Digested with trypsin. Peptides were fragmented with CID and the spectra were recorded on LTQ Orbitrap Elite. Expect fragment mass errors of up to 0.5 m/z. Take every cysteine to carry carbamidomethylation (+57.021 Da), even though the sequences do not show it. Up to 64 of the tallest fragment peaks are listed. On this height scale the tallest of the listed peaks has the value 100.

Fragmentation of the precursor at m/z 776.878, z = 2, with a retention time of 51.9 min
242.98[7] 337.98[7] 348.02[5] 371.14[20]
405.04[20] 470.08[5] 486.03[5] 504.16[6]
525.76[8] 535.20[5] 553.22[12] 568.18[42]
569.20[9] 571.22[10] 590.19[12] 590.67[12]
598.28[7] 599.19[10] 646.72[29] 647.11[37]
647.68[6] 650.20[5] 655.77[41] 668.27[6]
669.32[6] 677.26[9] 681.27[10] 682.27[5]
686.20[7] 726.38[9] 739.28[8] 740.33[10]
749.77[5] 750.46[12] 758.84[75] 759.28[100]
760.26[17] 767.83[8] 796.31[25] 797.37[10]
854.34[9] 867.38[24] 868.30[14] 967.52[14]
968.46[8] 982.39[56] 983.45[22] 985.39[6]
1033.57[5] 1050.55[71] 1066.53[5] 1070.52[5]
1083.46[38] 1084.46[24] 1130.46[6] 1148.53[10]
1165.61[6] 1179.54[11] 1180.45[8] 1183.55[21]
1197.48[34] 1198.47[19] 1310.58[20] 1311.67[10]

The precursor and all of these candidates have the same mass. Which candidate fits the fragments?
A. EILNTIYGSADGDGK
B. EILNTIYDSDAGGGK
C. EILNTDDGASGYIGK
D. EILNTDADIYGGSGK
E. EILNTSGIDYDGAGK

D (EILNTDADIYGGSGK). The b and y ions that match come to 9 for A, 10 for B, 12 for C, 18 for D and 9 for E.

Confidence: 99%
Ion assignments:
b2+	242.98
y4+	348.02
y5+	405.04
b4+	470.08
b5-H2O+	553.22
y6+	568.18
y6+ 13C	569.20
b5+	571.22
y12-H2O++	590.19
y12++	599.19
y13-H2O++	646.72
y13++	655.77
b6-H2O+	668.27
b6-NH3+	669.32
y7+	681.27
y7+ 13C	682.27
b6+	686.20
b7-H2O+	739.28
b7-NH3+	740.33
precursor-H2O++	767.83
y8+	796.31
y8+ 13C	797.37
b8-H2O+	854.34
y9+	867.38
y9+ 13C	868.30
y10+	982.39
y10+ 13C	983.45
b9+	985.39
y11-NH3+	1066.53
y11+	1083.46
y11+ 13C	1084.46
b10-H2O+	1130.46
b10+	1148.53
y12-H2O+	1179.54
y12+	1197.48
y12+ 13C	1198.47
y13+	1310.58
y13+ 13C	1311.67